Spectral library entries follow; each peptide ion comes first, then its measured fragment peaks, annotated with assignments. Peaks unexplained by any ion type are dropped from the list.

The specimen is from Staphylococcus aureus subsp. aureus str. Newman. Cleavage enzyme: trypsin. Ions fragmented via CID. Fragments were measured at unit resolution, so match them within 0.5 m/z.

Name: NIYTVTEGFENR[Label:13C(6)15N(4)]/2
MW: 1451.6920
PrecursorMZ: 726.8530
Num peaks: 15
391.2 146 b3
428.3 123 y3
474.3 128 b4-H2O
573.4 339 b5-H2O
613.3 286 y10^2
632.3 541 y5
692.4 197 b6
717.6 458 precursor-H2O^2
761.4 249 y6
861.5 127 b8-NH3
862.4 999 y7
863.6 176 y7 13C
961.5 269 y8
1062.7 419 y9
1225.6 639 y10
Chance of being right: 0.99

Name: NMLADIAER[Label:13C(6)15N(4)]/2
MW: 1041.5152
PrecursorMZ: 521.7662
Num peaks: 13
218.2 125 a2
246.1 211 b2
314.2 52 y2
359.2 375 b3
385.3 177 y3
430.4 112 b4
498.4 104 y4
512.6 540 precursor-H2O^2
613.3 509 y5
641.4 93 b6-NH3
658.4 66 b6
684.5 999 y6
797.6 977 y7
Chance of being right: 0.99

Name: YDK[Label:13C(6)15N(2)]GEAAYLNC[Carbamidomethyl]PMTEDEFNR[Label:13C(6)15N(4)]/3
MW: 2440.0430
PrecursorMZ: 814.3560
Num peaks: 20
574.9 840 y9^2
647.3 218 b11^2
654.8 446 y10^2
690.2 295 y5
711.7 216 y11^2
743.4 318 b7
768.5 461 y12^2
850.1 191 y13^2
867.6 101 b15-H2O^2
885.5 105 y14^2
906.6 455 b8
920.6 603 y7
921.5 182 y7 13C
1019.6 400 b9
1051.3 195 y8
1133.7 185 b10
1148.5 999 y9
1149.6 268 y9 13C
1293.7 138 b11
1308.7 132 y10
Chance of being right: 0.99

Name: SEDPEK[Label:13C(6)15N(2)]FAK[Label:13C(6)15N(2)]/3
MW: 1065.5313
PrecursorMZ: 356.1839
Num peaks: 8
189.1 108 a2
217.1 157 b2
332.2 307 b3
359.2 94 y6-H2O^2
368.2 999 y6^2
373.3 27 y3
425.7 950 y7^2
490.3 153 y8^2
Chance of being right: 0.98

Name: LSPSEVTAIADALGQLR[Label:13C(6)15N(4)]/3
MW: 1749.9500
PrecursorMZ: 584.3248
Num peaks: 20
298.3 117 y2 or b3
426.4 155 y3
449.8 47 b9^2
483.3 999 y4
485.4 101 b10^2
514.4 35 b5
542.9 82 b11^2
569.4 110 b12-H2O^2
596.5 252 y5
613.5 219 b6
635.0 222 b13^2
663.4 146 b14^2
775.2 84 b16-H2O^2
776.0 424 y15^2
782.6 98 y7
783.9 80 b16^2
853.6 102 y8
898.6 111 b9
1084.6 76 b11
1155.8 232 b12
Chance of being right: 0.99